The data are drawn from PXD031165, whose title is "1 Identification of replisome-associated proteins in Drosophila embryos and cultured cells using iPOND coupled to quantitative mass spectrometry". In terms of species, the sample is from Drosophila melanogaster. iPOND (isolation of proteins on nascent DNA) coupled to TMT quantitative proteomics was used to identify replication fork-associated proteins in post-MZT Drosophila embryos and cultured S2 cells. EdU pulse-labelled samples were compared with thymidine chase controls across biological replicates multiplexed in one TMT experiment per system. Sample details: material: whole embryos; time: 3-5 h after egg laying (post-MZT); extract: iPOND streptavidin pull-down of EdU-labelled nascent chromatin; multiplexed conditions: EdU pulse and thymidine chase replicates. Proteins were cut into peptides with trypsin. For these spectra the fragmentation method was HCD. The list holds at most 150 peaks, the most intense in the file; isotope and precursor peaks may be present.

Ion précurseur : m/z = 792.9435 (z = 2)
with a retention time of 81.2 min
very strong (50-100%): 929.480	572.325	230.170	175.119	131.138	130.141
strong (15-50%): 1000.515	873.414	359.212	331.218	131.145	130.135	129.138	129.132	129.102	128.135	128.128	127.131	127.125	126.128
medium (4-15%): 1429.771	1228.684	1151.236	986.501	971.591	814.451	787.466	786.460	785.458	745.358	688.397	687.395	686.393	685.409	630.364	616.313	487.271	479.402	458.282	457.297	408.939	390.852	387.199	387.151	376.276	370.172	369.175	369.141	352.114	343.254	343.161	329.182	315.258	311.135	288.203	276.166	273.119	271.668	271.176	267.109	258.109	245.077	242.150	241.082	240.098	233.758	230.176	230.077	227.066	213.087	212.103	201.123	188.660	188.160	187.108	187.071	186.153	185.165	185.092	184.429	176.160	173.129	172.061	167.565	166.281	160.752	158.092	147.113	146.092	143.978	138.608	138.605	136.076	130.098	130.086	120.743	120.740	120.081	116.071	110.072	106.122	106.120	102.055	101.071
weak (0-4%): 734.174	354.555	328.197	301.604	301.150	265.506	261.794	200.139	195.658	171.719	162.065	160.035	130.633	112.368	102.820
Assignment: [+229.1629]-EVLDVVNSLPDR 0.99
Formula: C66[13C]4H118N17[15N]O23
Precursor error: +0.2 ppm
Intensity explained: 51%
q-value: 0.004
Protein: RE53401p (Dmel\CG1142, Q8STI6)
Position in protein: 61-72
Species: Drosophila melanogaster
Precursor neutral mass: 1583.872 Da
Stretches of unproven order: L3-D4, V6-L9, P10-D11
Identified fragments: E immonium (102.055), reporter (126.128), reporter (127.125), reporter (127.131), reporter (128.128), reporter (128.135), reporter (129.132), reporter (129.138), reporter (130.135), reporter (130.141), reporter (131.138), reporter (131.145), y1-17 (158.092), y1 (175.119), tag ion (230.170), y2-17 (273.119), a1 (331.218), b1 (359.212), y3-17 (370.172), y3 (387.199), b2 (458.282), b4 (686.393), b4 13C (687.395), b4 13C2 (688.397), b5 (785.458)